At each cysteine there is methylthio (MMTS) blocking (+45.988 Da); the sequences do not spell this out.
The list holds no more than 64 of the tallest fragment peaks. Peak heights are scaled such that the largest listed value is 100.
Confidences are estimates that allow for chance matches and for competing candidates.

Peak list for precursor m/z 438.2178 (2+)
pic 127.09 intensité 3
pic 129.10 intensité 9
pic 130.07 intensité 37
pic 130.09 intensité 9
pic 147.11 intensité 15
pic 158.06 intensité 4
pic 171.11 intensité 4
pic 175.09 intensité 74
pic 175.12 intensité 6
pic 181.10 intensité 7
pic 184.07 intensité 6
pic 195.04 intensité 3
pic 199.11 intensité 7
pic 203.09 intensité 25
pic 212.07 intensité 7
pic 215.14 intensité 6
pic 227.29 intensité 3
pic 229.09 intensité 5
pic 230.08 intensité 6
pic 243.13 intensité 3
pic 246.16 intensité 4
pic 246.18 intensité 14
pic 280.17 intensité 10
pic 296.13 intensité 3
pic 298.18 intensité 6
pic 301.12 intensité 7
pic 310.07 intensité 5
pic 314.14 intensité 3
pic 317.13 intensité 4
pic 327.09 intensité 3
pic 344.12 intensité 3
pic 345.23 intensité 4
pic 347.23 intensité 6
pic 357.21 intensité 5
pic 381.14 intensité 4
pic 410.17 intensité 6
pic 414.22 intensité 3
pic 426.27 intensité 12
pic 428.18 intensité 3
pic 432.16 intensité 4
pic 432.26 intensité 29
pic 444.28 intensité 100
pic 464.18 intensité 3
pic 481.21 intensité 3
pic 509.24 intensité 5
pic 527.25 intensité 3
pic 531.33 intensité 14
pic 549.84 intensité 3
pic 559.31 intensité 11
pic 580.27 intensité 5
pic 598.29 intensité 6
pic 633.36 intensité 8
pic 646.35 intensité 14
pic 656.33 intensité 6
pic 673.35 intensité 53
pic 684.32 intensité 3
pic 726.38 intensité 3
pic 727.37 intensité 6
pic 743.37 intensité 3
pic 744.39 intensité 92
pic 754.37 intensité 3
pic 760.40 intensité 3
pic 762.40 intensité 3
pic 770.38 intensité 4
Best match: MANPSDIK (0.90)
Modified residues: none
Precursor error: -0.9 ppm
Bond coverage: 4 of 7
Residues the ladder does not order: P4-I7
Fragment ions: 129.10: y1-H2O; 130.09: y1-NH3; 147.11: y1; 175.09: a2; 203.09: b2; 317.13: b3; 357.21: y3-H2O; 559.31: y5; 656.33: y6-NH3; 673.35: y6; 726.38: y7-H2O; 727.37: y7-NH3; 744.39: y7

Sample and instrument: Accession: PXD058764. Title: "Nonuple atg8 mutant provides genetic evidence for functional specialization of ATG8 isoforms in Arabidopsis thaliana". Organism of origin: Arabidopsis thaliana. Conditions of this sample: strain: Col-0; material: seedlings, 7-day-old; extract: streptavidin pull-down of biotinylated proteins, on-bead trypsin digest. Proteolytic enzyme: trypsin. Instrument: Orbitrap Exploris 480 (fragmentation by HCD).